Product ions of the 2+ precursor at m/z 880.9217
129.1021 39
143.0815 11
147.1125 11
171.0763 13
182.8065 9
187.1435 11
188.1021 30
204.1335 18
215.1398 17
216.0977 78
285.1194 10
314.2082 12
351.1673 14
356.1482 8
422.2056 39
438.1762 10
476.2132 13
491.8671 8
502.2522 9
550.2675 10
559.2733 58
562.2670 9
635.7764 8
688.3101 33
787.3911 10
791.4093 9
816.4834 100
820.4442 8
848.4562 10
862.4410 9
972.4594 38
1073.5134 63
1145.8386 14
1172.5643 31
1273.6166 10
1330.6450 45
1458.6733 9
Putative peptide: NTSQGTVTGQVQ(+0.98)GPEEK
Assignment confidence: secure, 98%
Other possibilities: n/a
Modified residues: deamidation on Q12
Calculated mass: 1759.8224 Da
Precursor mass error: +3.6 ppm
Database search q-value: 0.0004
Species: Taeniopygia guttata
Residues the ladder does not order: N1-T2, S3-Q4, V7-T8, G9-Q10, P14-E16
Ion assignments: 129.1021 [y1-H2O] | 147.1125 [y1] | 188.1021 [a2] | 216.0977 [b2] | 285.1194 [b3-H2O] | 502.2522 [y4] | 559.2733 [y5] | 688.3101 [y6] | 787.3911 [y7] | 972.4594 [y9] | 1073.5134 [b11] | 1172.5643 [y11] | 1273.6166 [y12] | 1330.6450 [y13]

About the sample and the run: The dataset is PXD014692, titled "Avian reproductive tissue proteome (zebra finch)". Sample source (organism): Taeniopygia guttata. The digesting enzyme was trypsin. Instrument: Q Exactive, HCD.